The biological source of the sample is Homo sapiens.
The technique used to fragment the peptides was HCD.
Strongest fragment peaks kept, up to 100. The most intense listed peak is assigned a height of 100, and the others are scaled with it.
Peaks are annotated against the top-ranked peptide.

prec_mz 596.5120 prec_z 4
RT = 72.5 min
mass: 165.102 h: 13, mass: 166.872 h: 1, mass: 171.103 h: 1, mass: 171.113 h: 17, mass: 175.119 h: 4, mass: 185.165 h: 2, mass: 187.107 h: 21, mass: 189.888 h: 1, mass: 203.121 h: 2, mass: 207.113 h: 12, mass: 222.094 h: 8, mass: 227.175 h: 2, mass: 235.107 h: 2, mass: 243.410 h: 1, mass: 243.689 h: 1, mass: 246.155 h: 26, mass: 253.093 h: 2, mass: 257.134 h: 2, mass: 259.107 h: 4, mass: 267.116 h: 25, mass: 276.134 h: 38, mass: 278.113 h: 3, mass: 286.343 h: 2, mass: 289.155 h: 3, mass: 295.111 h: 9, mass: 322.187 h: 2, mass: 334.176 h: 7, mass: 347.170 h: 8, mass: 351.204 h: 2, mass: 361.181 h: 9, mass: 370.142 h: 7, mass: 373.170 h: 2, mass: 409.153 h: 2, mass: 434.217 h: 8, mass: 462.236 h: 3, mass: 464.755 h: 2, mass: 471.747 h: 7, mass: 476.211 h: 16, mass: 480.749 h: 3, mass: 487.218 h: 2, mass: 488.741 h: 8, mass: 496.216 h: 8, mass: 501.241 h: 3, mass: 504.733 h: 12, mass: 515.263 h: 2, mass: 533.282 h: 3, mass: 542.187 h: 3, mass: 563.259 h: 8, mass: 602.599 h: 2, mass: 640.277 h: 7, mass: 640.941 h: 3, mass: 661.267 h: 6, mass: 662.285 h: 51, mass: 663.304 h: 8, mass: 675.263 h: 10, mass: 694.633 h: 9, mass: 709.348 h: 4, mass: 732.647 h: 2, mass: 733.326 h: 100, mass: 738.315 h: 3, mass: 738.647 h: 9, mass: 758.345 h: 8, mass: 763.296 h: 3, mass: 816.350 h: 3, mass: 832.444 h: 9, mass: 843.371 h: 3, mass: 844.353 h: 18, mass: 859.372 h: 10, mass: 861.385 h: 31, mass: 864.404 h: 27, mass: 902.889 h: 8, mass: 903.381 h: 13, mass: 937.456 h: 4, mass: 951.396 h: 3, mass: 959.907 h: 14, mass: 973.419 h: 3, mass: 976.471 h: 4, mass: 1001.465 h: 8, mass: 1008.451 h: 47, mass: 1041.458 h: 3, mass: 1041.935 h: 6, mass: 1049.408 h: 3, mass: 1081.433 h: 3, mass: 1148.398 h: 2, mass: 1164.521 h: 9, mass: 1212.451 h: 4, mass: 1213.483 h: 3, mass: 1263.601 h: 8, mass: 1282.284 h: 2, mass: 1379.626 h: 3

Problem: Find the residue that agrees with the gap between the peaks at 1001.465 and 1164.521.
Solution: The residue mass of tyrosine (Y) is 163.063, which matches the gap of 163.056.

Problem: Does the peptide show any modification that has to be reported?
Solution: Nope.

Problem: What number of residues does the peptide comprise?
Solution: 20 residues long.

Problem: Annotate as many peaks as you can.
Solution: y7+ 864.404, b2+ 171.113, y16++ 959.907, y14++ 859.372, y17+++ 694.633, y9+ 1164.521, y12++ 758.345, y3+ 434.217, y4+ 563.259, y15++ 902.889, y10+ 1263.601, y8+ 1001.465, y16+++ 640.277, y1+ 175.119, y8++ 501.241, y18+++ 738.315, y16-NH3++ 951.396

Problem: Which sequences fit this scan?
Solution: AVMYNSSDHDVYHMAVEMQR
How sure: 99%

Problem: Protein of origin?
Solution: Bromodomain-containing protein 8 (BRD8, Q9H0E9), residues 783 to 802.

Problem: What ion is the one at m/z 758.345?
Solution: Assignment for m/z 758.345: y12++, i.e. the last 12 residues (HDVYHMAVEMQR), charge 2+.